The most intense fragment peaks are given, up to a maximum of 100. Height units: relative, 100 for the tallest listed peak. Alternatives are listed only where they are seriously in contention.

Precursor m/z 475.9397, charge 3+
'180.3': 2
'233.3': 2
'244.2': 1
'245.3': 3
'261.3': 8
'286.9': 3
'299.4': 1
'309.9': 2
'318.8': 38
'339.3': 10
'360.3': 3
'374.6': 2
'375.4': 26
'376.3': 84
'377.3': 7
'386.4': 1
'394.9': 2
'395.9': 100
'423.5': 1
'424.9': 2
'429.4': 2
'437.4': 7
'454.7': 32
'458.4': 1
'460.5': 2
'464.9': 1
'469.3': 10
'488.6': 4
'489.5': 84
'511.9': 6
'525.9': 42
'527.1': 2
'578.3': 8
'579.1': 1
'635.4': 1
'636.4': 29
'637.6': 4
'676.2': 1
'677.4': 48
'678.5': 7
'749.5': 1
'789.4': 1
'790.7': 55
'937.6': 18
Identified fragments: y1 = 376.3, y2 = 489.5, y2²⁺ = 245.3, y3 = 636.4, y3²⁺ = 318.8, y4 = 749.5, y4²⁺ = 375.4, b3 = 578.3, b4 = 677.4, b4²⁺ = 339.3, b5²⁺ = 395.9, b6 = 937.6, b6²⁺ = 469.3, b7²⁺ = 525.9, y1 13C = 377.3, b3 13C = 579.1, y3 13C = 637.6, b4 13C = 678.5
Proposed peptide: (+229.16)-QAC(+45.99)VLM(+15.99)IK(+229.16)
Confidence in the match: 0.99
Formula: C56[13C]8H114N12[15N]2O15S3
Theoretical neutral mass: 1424.7959 Da
Precursor mass error: +0.9 ppm
Matched intensity: 78%
Bonds covered: 5 of 7
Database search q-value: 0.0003
Source protein: Myosin-9 (MYH9, P35579)
Protein positions: 738-745
Protein's organism: Homo sapiens
Neutral mass: 1424.797 Da

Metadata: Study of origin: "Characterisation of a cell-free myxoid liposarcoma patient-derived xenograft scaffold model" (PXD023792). The sample was prepared from Homo sapiens. Sample conditions: material: decellularised tumour scaffold; clinical group: myxoid liposarcoma. Protease used: trypsin. Mass spectrometer: Orbitrap Fusion. Fragmentation method: CID. The fragment scans are low resolution (about ±0.5 m/z).